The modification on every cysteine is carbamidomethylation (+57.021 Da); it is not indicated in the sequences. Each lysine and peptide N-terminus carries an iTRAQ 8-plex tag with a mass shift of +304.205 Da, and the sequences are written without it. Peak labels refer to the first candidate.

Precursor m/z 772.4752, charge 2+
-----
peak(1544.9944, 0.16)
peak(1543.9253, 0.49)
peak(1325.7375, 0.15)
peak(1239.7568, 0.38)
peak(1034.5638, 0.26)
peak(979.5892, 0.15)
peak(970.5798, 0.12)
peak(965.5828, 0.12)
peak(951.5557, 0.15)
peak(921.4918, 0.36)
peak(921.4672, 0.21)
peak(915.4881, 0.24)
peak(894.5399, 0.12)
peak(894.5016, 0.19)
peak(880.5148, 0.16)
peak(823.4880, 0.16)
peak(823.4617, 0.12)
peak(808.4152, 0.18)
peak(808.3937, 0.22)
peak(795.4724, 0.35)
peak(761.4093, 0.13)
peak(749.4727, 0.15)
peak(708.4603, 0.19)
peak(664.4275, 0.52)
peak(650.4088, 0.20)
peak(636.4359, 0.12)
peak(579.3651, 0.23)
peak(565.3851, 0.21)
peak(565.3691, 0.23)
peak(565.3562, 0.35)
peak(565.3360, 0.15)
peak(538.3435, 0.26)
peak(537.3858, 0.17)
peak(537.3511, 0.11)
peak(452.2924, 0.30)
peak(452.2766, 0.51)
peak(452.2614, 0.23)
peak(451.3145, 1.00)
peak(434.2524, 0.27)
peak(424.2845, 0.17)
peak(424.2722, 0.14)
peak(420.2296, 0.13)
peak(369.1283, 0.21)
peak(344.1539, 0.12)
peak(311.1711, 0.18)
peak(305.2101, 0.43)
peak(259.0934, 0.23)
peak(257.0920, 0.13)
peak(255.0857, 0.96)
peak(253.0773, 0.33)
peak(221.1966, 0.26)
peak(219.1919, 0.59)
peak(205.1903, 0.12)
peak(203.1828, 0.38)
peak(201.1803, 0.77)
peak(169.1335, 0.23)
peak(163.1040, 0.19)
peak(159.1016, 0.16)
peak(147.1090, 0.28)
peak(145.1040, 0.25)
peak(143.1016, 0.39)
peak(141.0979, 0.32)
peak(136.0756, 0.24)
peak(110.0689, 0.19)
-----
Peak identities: whole tag (305.21), a1 (424.28), y1 (451.31), b1 (452.28), b2 (565.37), y2 (579.37), a3 (636.44), y3 (650.41), b3 (664.43), y4 (749.47), b4 (795.47), y5 (880.51), b5 (894.54), b6 (965.58), y6 (979.59)
Peptide matches:
1) FLVMVAQK 99%
Modifications: only the fixed ones
Calculated monoisotopic mass: 1542.9417 Da
Precursor mass error: -3.8 ppm
Intensity explained: 26%
Backbone bonds with an ion: 7 of 7
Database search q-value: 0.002
Species: Arachis hypogaea
Stretches of unproven order: none

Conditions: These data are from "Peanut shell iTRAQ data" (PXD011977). Taxonomy: Arachis hypogaea. Conditions of this sample: run type: fraction series; material: shell; extract: high-pH reversed-phase peptide fraction; itraq channels: mixed treatment conditions. Enzymatic digestion was performed using trypsin. Acquired on TripleTOF 5600.